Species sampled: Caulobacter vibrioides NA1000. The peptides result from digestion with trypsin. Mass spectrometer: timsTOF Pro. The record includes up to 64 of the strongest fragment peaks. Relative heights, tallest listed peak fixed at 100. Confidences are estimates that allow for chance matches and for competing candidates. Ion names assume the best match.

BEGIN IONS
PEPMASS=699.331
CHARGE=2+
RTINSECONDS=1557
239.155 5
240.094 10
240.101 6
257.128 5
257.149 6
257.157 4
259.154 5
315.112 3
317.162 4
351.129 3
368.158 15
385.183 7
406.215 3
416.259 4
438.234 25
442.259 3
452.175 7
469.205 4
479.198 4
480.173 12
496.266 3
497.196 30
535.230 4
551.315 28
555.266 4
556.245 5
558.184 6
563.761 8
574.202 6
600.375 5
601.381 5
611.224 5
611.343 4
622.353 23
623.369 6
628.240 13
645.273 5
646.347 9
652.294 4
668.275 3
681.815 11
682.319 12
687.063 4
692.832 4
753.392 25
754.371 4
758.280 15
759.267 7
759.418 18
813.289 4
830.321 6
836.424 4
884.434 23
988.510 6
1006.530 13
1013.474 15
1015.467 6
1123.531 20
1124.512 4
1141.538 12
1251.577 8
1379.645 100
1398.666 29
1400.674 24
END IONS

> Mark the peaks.
438.234 = y3 +YQK | 551.315 = y4 +L | 622.353 = y5 +A | 753.392 = y6 +M | 884.434 = y7 +M | 1013.474 = y8 +E | 1141.538 = y9 +Q | 257.128 = b2 +QQ | 385.183 = b3 +Q | 645.273 = b5 +EM | 1123.531 = y9-H2O | 1124.512 = y9-NH3 | 1251.577 = y10-H2O | 240.101 = b2-NH3 | 368.158 = b3-NH3 | 497.196 = b4-NH3 | 628.240 = b5-NH3 | 759.267 = b6-NH3 | 830.321 = b7-NH3

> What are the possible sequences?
{"QQQEMMALYQK": 0.99}

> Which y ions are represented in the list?
y3, y4, y5, y6, y7, y8 and y9.

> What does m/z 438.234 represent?
m/z 438.234 is assigned as y3, that is, the last 3 residues (YQK), charge 1+.

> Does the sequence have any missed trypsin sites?
It has none.